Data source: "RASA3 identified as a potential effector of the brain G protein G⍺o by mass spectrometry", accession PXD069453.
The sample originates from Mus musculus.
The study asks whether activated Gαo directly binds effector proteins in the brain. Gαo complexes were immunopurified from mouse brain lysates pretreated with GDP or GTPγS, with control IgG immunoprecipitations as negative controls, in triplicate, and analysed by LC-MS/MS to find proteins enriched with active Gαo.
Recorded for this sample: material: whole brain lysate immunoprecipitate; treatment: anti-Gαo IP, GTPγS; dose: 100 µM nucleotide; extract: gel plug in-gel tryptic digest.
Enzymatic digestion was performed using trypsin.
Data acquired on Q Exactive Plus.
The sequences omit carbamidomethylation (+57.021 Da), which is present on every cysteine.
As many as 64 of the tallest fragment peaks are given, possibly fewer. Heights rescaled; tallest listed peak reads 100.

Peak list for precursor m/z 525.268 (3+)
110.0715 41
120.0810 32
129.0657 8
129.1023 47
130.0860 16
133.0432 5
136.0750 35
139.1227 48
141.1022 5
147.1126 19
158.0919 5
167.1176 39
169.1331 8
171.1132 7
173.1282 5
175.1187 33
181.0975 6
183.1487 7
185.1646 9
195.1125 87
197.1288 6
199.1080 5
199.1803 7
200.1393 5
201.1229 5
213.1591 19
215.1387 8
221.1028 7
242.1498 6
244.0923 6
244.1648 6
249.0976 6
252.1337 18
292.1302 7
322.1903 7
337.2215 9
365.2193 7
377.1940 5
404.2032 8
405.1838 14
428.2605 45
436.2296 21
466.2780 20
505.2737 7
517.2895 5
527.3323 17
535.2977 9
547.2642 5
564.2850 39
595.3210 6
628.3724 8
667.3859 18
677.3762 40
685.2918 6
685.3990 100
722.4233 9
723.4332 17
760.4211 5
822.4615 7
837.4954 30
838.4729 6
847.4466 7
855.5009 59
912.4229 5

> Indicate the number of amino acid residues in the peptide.
It has 13 residues.

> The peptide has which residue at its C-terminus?
R, arginine.

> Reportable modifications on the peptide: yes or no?
Yes. Mods: oxidation on M8.

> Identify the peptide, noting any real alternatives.
QHGVLQSM[Oxidation]LQNFR - almost certain, 99%

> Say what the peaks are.
110.07 → imm(H)
120.08 → imm(F)
158.09 → y1-NH3
175.12 → y1
249.10 → b2-NH3
322.19 → y2
404.20 → b4-H2O
405.18 → b4-NH3
436.23 → y3
517.29 → b5-H2O
535.30 → b5
547.26 → y4-NH3
564.29 → y4
677.38 → y5
847.45 → y7-CH4SO